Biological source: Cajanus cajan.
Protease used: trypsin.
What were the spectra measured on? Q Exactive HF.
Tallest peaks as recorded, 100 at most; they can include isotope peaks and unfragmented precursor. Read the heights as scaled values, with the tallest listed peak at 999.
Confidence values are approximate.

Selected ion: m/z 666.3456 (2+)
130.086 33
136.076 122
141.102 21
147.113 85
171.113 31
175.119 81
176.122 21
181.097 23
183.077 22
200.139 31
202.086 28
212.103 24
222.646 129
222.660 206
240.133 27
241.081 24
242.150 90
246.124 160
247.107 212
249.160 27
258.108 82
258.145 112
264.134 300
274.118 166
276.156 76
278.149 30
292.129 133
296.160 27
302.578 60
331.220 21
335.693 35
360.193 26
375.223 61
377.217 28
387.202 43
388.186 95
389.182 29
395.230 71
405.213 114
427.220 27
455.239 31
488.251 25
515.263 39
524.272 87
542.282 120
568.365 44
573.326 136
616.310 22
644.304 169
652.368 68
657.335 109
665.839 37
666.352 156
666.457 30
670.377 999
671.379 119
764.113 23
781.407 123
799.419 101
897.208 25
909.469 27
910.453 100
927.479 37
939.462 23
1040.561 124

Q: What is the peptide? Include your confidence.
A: QYIQEPPTVEK (confident, 99%)

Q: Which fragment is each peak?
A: y6 670.377, a2 264.134, b5-H2O 644.304, b2-H2O 274.118, y5 573.326, b2 292.129, y9 1040.561, y7-H2O 781.407, immonium Y 136.076, y6 isotope 671.379, b3 405.213, y2-H2O 258.145, p-H2O²⁺ 657.335, y7 799.419, y8-NH3 910.453, b3-NH3 388.186, internal IQ 242.150, internal PPTVE 524.272, y1 147.113, internal QE 258.108, y2 276.156, internal PPTV 395.230, y6-H2O 652.368, y3 375.223, b3-H2O 387.202, b4-H2O 515.263, y8 927.479, y6²⁺ 335.693, y1-NH3 130.086, y8-H2O²⁺ 455.239, internal PPT-H2O 278.149, a3 377.217, y8-H2O 909.469, internal PPT 296.160, internal PTVE 427.220, b8-H2O 939.462

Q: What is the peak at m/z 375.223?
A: The ion y3 gives the peak at m/z 375.223; it corresponds to the last 3 residues (VEK), charge 1+.

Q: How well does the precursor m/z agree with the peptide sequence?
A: The m/z calculates to 666.3457, so the error is -0.2 ppm.

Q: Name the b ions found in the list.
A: b2 and b3.

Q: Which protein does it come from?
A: ATP synthase subunit g, mitochondrial (KK1_036861, A0A151RH16), residues 36 to 46.